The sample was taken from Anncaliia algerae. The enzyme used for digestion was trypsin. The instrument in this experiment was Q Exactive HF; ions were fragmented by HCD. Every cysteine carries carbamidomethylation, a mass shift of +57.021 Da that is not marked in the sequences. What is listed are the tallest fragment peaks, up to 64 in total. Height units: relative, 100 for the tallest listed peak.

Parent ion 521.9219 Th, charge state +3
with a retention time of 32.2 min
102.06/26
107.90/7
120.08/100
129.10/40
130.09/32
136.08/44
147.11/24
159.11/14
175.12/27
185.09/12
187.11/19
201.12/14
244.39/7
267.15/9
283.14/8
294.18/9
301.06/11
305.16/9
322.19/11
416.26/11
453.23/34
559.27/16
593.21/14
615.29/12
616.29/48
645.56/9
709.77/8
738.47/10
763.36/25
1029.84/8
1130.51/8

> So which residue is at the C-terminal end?
Arginine (R)

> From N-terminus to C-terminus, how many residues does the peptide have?
12 residues.

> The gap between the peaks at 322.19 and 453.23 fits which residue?
A gap of 131.04 fits methionine (M), residue mass 131.04.

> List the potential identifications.
  SVKEDLEFYMFR, confident, 99%

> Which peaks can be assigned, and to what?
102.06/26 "immonium E"
107.90/7 "?"
120.08/100 "immonium F"
129.10/40 "?"
130.09/32 "?"
136.08/44 "immonium Y"
147.11/24 "?"
159.11/14 "a2"
175.12/27 "y1"
185.09/12 "?"
187.11/19 "b2"
201.12/14 "?"
244.39/7 "?"
267.15/9 "?"
283.14/8 "?"
294.18/9 "?"
301.06/11 "?"
305.16/9 "y2-NH3"
322.19/11 "y2"
416.26/11 "?"
453.23/34 "y3"
559.27/16 "b5"
593.21/14 "?"
615.29/12 "?"
616.29/48 "y4"
645.56/9 "?"
709.77/8 "?"
738.47/10 "?"
763.36/25 "y5"
1029.84/8 "?"
1130.51/8 "?"

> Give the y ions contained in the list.
y1, y2, y3, y4 and y5.